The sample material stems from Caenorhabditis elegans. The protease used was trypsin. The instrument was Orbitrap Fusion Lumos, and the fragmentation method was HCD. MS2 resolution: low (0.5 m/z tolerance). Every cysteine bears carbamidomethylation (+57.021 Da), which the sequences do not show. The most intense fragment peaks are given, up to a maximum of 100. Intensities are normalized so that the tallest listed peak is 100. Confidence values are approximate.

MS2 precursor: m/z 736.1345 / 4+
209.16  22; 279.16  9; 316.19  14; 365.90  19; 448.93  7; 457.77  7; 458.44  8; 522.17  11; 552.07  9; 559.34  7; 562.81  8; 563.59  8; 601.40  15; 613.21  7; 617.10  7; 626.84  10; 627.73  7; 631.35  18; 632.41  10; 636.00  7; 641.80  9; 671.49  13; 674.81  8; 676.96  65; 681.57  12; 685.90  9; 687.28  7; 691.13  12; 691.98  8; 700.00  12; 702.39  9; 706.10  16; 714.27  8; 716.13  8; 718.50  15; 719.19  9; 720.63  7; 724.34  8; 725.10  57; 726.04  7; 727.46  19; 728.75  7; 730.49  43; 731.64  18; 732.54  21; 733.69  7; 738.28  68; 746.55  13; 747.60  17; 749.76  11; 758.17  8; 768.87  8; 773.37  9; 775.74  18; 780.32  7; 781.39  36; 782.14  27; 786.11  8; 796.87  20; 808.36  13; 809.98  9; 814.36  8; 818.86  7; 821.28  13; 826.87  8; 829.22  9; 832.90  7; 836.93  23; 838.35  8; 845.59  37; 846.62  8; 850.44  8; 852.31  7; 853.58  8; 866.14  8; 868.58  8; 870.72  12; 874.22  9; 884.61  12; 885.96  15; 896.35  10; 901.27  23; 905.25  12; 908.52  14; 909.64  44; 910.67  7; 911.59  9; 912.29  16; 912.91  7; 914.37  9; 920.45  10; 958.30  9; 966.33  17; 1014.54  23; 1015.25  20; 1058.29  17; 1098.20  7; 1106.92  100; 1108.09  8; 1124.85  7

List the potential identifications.
AHIDGHVPSPLQQLSEEESSIVGTVRR
Certainty: 99%
Other contenders: -

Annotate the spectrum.
209.16 (b2), 316.19 (b6++), 365.90 (b7++), 457.77 (b9++), 562.81 (b11++), 617.10 (y11++), 626.84 (b12++), 631.35 (b6), 676.96 (y18+++), 687.28 (y6), 691.13 (b13++), 725.10 (y13++), 730.49 (b7), 731.64 (b7 13C), 738.28 (y20+++), 747.60 (b14++), 781.39 (y14++), 845.59 (y15++), 909.64 (y16++), 914.37 (b9), 966.33 (y17++), 1014.54 (y18++), 1058.29 (y19++), 1106.92 (y20++)

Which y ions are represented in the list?
y6, y11, y13, y14, y15, y16, y17, y18, y19 and y20.

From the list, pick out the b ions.
b2, b6, b7, b9, b11, b12, b13 and b14.